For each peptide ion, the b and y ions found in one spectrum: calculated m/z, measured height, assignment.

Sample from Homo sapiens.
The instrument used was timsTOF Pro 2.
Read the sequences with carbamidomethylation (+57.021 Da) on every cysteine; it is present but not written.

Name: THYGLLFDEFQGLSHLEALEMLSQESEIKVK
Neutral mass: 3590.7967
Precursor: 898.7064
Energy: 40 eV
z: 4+
"peak_mz","rel_int","Annotation"
"239.114","75","b2"
"246.181","100","y2"
"402.177","38","b3"
"459.199","42","b4"
"474.235","74","b8^2"
"487.360","58","y4"
"524.288","54","y9^2"
"572.283","66","b5"
"580.830","97","y10^2"
"616.403","54","y5"
"676.320","85","b11^2"
"685.367","53","b6"
"703.435","57","y6"
"704.830","96","b12^2"
"832.435","56","b7"
"832.477","46","y7"
"867.453","75","y15^2"
"923.995","48","y16^2"
"947.462","33","b8"
"960.536","68","y8"
"992.525","52","y17^2"
"994.481","74","b17^2"
"1030.000","65","b18^2"
"1047.568","48","y9"
"1076.505","31","b9"
"1086.542","59","b19^2"
"1121.093","39","y20^2"
"1151.063","62","b20^2"
"1160.652","31","y10"
"1185.123","74","y21^2"
"1216.583","39","b21^2"
"1223.573","52","b10"
"1258.657","89","y22^2"
"1273.125","63","b22^2"
"1291.693","32","y11"
"1316.641","45","b23^2"
"1408.653","28","b12"
"1608.769","14","b14"
END

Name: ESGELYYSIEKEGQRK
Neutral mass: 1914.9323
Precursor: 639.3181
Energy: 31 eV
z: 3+
"peak_mz","rel_int","Annotation"
"274.103","28","b3"
"303.214","12","y2"
"373.219","13","y6^2"
"403.146","23","b4"
"431.272","23","y3"
"437.741","35","y7^2"
"488.294","16","y4"
"516.230","24","b5"
"537.799","40","y9^2"
"617.337","14","y5"
"619.330","100","y10^2"
"700.862","83","y11^2"
"745.432","15","y6"
"757.404","49","y12^2"
"821.925","12","y13^2"
"850.436","32","y14^2"
"874.474","8","y7"
"893.952","12","y15^2"
"1074.590","9","y9"
"1237.654","13","y10"
END

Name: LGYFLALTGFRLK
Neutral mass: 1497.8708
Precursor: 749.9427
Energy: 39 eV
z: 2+
"peak_mz","rel_int","Annotation"
"334.176","44","b3"
"416.298","23","y3"
"481.245","41","b4"
"563.366","36","y4"
"594.329","50","b5"
"620.388","26","y5"
"665.366","26","b6"
"721.436","54","y6"
"778.450","33","b7"
"834.520","100","y7"
"905.557","45","y8"
"936.519","27","b9"
"1018.641","70","y9"
"1165.709","21","y10"
"1352.772","15","b12"
END

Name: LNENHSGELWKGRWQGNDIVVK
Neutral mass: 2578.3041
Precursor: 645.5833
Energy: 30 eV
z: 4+
"peak_mz","rel_int","Annotation"
"441.191","89","b8^2"
"458.334","62","y4"
"590.773","100","b10^2"
"608.279","14","b5"
"636.346","78","y11^2"
"700.394","20","y12^2"
"744.425","6","y7"
"752.332","34","b7"
"793.434","58","y13^2"
"881.375","24","b8"
"943.008","74","y16^2"
"986.524","84","y17^2"
"994.459","43","b9"
"1061.496","69","b18^2"
"1167.572","38","b20^2"
END

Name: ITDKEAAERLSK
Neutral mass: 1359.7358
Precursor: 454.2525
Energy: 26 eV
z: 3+
"peak_mz","rel_int","Annotation"
"234.145","39","y2"
"387.727","32","y7^2"
"452.248","5","y8^2"
"503.330","50","y4"
"516.296","68","y9^2"
"564.306","78","b10^2"
"573.809","69","y10^2"
"587.304","64","b5"
"607.822","50","b11^2"
"624.333","100","y11^2"
"632.373","68","y5"
"658.341","35","b6"
"703.410","28","y6"
"774.447","67","y7"
"903.489","87","y8"
"1031.584","39","y9"
END

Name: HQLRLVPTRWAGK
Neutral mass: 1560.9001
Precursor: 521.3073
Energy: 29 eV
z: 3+
"peak_mz","rel_int","Annotation"
"266.125","41","b2"
"324.701","40","b5^2"
"374.235","71","b6^2"
"408.230","57","y7^2"
"461.251","45","y4"
"551.336","8","b9^2"
"592.357","37","y10^2"
"617.352","39","y5"
"648.899","37","y11^2"
"679.894","50","b11^2"
"708.405","27","b12^2"
"712.928","100","y12^2"
"718.399","33","y6"
"747.462","29","b6"
"815.452","90","y7"
"914.521","30","y8"
"1027.605","9","y9"
END